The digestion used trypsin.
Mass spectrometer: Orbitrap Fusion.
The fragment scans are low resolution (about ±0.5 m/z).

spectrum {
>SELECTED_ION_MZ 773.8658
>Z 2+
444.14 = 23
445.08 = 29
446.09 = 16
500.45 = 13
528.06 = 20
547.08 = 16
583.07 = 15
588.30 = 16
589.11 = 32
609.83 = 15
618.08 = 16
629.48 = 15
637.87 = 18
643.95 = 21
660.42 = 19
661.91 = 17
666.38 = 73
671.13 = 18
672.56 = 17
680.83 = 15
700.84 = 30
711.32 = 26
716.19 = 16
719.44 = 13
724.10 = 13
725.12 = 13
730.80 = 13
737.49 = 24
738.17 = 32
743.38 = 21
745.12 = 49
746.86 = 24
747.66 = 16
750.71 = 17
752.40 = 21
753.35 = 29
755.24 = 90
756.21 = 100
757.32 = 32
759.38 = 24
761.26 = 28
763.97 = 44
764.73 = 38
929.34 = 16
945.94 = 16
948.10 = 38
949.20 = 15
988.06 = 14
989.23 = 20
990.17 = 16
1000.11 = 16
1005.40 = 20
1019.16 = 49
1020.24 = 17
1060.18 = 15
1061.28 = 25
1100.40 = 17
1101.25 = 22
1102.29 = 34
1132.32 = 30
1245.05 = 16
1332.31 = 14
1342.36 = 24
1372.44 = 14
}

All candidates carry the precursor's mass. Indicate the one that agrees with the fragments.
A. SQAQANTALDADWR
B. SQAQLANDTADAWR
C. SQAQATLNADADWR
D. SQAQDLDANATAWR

B fits best. The b and y ion matches total 9 for A, 12 for B, 9 for C and 4 for D.

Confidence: very high
Annotation: y12++ 666.38 | y9 1019.16 | y8 948.10 | y10 1132.32 | b5 528.06 | y9 iso1 1020.24 | y4 547.08 | y5 618.08 | b9 929.34 | b10 1000.11 | y8 iso1 949.20 | b13 1372.44